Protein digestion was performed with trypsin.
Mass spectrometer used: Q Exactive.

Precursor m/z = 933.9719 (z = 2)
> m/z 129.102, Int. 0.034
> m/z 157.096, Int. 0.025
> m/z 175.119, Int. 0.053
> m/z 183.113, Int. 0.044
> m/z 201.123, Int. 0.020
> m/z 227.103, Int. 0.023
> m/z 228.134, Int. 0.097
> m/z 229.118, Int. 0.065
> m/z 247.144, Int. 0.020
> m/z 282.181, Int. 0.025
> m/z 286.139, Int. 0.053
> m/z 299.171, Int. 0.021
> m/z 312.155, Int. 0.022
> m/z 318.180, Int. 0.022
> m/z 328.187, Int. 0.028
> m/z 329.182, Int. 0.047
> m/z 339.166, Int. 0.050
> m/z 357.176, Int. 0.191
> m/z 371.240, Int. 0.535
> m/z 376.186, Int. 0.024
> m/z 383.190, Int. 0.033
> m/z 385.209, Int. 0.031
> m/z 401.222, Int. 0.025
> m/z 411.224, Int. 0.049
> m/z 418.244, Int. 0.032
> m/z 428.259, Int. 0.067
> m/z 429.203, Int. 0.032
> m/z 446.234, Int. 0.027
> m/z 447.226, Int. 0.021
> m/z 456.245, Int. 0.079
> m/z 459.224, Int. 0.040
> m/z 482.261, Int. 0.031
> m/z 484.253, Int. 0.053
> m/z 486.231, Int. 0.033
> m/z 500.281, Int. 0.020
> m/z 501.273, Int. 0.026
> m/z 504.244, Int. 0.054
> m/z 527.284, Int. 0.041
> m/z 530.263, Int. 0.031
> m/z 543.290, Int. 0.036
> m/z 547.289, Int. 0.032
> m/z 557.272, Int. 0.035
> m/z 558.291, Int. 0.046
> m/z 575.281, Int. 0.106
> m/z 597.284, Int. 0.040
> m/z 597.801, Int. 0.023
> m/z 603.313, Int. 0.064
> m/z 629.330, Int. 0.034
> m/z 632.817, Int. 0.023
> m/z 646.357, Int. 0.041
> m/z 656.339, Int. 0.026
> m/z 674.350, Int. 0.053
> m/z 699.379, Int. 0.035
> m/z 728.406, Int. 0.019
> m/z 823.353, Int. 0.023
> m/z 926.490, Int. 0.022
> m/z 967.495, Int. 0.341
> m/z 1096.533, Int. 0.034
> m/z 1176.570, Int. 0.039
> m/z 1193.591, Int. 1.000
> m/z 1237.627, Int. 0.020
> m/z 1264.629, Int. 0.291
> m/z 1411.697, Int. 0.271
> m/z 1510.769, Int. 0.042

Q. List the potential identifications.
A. AGVEVFAPEPGNGVGDPVR - 0.99

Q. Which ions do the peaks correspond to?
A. 1193.591 [y12], 371.240 [y3], 967.495 [y10], 1264.629 [y13], 1411.697 [y14], 357.176 [b4], 228.134 [b3], 456.245 [b5], 229.118 [internal VE], 603.313 [b6], 175.119 [y1], 484.253 [y10++], 286.139 [internal GVE], 674.350 [b7], 339.166 [b4-H2O], 329.182 [a4], 1510.769 [y15], 646.357 [a7], 1176.570 [y12-NH3], 543.290 [y5], 699.379 [y7], 129.102 [internal GV-CO], 1096.533 [y11], 385.209 [internal GVEV], 328.187 [internal VEV], 656.339 [b7-H2O], 157.096 [internal GV], 376.186 [internal EVF], 227.103 [internal PE], 632.817 [y13++], 318.180 [internal VFA], 312.155 [internal DPV], 447.226 [internal EVFA], 247.144 [internal VF], 201.123 [internal VE-CO]

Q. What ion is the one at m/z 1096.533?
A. The peak at m/z 1096.533 belongs to y11, i.e. the last 11 residues (EPGNGVGDPVR), charge 1+.

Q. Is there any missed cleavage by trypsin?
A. No.

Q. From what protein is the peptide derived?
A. Signal recognition particle protein (ffh, Q0RDP1), residues 154 to 172.